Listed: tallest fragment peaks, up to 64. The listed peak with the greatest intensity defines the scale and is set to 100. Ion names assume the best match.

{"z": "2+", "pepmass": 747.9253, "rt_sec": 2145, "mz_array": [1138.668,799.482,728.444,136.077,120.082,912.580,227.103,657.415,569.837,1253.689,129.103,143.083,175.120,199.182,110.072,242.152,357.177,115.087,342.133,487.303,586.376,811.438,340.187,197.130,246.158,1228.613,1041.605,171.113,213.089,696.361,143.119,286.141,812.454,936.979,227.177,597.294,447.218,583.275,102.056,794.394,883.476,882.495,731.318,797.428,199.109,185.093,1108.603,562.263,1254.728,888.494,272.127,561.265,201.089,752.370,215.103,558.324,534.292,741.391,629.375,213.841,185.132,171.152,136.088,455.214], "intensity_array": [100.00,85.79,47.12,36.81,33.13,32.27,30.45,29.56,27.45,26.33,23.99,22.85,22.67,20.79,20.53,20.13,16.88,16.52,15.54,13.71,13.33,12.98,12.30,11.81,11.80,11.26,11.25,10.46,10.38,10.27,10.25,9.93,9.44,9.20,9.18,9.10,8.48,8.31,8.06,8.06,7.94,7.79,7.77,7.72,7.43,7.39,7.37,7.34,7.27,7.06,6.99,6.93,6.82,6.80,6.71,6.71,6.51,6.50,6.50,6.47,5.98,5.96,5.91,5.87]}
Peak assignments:
mz,ion
175.120,y1 +R
487.303,y5
586.376,y6 +V
657.415,y7 +A
728.444,y8 +A
799.482,y9 +A
912.580,y10 +I
1041.605,y11 +E
1138.668,y12 +P
569.837,y12++
1253.689,y13 +D
143.083,b2 +AA
242.152,b3 +V
357.177,b4 +D
583.275,b6 +PE
696.361,b7 +I
115.087,a2
143.119,internal AV-CO
171.113,internal AV
185.093,internal DP-CO
199.109,internal PE-CO
213.089,internal DP
215.103,internal VD
227.103,internal PE
286.141,internal AVD
340.187,internal PEI
342.133,internal DPE
455.214,internal DPEI
102.056,imm. E
Leading candidate: AAVDPEIAAAVAAAVR (99%)
Modifications: none
Calculated mass: 1493.8202 Da
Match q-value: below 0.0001
Protein match: 5-oxoprolinase subunit A (pxpA, A0A8S0Y1J9)
Location: 118-133
Species: Acididesulfobacillus acetoxydans
Order not fixed by the main ion series: A12-V15

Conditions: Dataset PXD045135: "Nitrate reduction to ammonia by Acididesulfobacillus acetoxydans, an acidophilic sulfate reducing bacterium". Derived from Acididesulfobacillus acetoxydans. The sample: strain: DSM 29876; material: cells; medium: anoxic basal medium with glycerol and yeast extract; time: mid-exponential phase; treatment: nitrate as electron acceptor (20 mM nitrate). Proteins were subjected to digestion with trypsin. Mass spectrometer: Orbitrap Exploris 480. Fragmentation method: HCD.